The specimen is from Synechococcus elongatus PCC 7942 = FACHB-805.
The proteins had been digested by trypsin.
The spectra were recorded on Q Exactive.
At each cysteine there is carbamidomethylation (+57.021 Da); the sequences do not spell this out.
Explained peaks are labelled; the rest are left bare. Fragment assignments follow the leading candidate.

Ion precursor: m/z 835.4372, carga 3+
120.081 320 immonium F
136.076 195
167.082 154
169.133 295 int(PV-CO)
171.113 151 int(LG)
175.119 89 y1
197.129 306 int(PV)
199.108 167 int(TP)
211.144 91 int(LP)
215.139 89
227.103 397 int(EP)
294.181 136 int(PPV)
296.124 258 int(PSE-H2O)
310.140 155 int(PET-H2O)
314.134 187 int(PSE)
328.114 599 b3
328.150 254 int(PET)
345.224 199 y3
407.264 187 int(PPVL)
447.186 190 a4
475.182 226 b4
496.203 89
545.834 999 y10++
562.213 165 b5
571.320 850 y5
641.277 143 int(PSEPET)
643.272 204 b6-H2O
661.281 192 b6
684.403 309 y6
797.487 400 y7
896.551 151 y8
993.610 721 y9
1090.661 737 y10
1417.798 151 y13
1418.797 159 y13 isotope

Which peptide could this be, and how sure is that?
PDDFSVLPSEPETPPVLLPELGR - very high